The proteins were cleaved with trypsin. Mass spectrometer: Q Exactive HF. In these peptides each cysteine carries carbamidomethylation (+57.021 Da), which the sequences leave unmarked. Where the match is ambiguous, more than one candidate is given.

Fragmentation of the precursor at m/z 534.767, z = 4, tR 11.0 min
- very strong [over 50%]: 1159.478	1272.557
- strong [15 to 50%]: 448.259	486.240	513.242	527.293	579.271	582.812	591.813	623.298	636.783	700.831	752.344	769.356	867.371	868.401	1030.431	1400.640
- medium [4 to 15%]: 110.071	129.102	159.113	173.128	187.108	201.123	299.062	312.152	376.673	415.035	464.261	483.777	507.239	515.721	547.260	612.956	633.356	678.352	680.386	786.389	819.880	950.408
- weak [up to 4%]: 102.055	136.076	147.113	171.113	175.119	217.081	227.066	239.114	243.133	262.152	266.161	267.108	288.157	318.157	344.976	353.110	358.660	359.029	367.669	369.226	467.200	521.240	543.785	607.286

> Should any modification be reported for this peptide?
No.

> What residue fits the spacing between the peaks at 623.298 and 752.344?
Taking the difference yields 129.046, in agreement with glutamate (E), residue mass 129.043.

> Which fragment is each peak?
175.119: y1 +R, 262.152: y2 +S, 486.240: y4 +SH, 623.298: y5 +H, 312.152: y5 2+, 752.344: y6 +E, 376.673: y6 2+, 867.371: y7 +D, 1030.431: y8 +Y, 515.721: y8 2+, 1159.478: y9 +E, 1272.557: y10 +I, 636.783: y10 2+, 1400.640: y11 +K, 700.831: y11 2+, 769.356: y12 2+ +H, 513.242: y12 3+, 819.880: y13 2+ +T, 868.401: y14 2+ +P, 579.271: y14 3+, 612.956: y15 3+ +T, 201.123: b2 +LS, 367.669: y6-H2O 2+, 173.128: a2, 159.113: internal SV-CO, 187.108: internal SV, 239.114: internal TH, 243.133: internal IE, 266.161: internal HK, 267.108: internal EH, 288.157: internal SVT, 464.261: internal PTHK, 102.055: immonium E, 110.071: immonium H, 136.076: immonium Y

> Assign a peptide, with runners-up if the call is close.
LSVTPTHKIEYDEHSHSR - high, 99%

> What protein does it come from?
Cytochrome b-c1 complex subunit Rieske, mitochondrial (PPAR00522_LOCUS325, A0A7S0UN45, Polytomella parva), residues 65 to 82.

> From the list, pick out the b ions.
b2.